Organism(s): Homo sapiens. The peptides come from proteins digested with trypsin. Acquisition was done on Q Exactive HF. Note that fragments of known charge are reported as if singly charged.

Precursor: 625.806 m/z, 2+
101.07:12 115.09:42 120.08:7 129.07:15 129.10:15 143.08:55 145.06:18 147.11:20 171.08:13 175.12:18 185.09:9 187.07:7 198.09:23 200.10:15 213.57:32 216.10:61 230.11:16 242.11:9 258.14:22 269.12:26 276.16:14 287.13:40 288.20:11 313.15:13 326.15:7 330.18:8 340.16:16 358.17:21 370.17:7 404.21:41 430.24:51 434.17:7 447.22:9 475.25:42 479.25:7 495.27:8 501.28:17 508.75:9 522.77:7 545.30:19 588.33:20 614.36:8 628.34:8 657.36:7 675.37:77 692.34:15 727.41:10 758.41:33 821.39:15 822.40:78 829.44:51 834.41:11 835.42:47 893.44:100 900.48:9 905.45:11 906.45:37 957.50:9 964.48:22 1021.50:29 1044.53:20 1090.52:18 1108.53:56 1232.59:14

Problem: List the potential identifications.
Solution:
* AASGAAM[Oxidation]SLAGAEK 99%

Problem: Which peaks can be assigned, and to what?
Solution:
y9: 893.44
y8: 822.40
y7: 675.37
internal-ASG: 216.10
y12: 1108.53
b2: 143.08
y9-CH4SO: 829.44
a2: 115.09
y5: 475.25
y4: 404.21
b4: 287.13
y8-CH4SO: 758.41
y11: 1021.50
b4-H2O: 269.12
internal-ASG-H2O: 198.09
y10: 964.48
y2-H2O: 258.14
b5: 358.17
y1: 147.11
y6: 588.33
y12-CH4SO: 1044.53
internal-SG: 145.06
y12-H2O: 1090.52
b5-H2O: 340.16
b3: 230.11
internal-GAA: 200.10
internal-GA: 129.07
y1-H2O: 129.10
y2: 276.16
internal-GA-CO: 101.07
y11-CH4SO: 957.50
y10-CH4SO: 900.48
y9++: 447.22
a5: 330.18
y7-H2O: 657.36